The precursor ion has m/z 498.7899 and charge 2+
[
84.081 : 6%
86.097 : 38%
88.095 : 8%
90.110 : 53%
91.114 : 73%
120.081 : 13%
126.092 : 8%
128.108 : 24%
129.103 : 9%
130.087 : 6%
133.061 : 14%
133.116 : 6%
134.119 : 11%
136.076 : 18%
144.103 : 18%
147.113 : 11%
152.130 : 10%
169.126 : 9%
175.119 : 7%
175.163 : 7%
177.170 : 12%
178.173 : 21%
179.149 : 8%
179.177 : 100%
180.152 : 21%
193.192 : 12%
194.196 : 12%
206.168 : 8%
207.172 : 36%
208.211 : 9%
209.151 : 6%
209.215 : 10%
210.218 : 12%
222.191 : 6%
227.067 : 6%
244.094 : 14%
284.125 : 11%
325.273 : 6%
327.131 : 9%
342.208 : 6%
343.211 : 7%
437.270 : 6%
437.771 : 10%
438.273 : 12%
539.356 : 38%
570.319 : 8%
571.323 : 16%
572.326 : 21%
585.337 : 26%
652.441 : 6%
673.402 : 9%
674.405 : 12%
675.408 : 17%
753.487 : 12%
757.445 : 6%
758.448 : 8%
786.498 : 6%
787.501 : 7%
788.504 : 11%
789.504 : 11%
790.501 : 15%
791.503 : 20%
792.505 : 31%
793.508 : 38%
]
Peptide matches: {"DQTLPPVVK": 0.90}
Modified residues: none
Mass error: +0.1 ppm
Stretches of unproven order: D1-Q2, P5-V8
Matched peaks: 86.10 Imm-L/I, 539.36 y5, 244.09 b2, 753.49 y7, 147.11 y1, 129.10 y1-H2O, 327.13 b3-H2O, 227.07 b2-NH3, 84.08 Imm-K-NH3, 652.44 y6, 130.09 y1-NH3

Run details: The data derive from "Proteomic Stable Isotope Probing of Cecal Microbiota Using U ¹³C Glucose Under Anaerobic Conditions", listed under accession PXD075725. The sample: organism: mouse cecal microbiota; treatment: 100% U-13C glucose labelling; medium: deoxygenated M9 medium with 0.3 g/L sodium thioglycolate; setting: anaerobic incubation. Peptides were produced with trypsin as the protease. Instrument used: Orbitrap Fusion Lumos. Fragmentation used: HCD.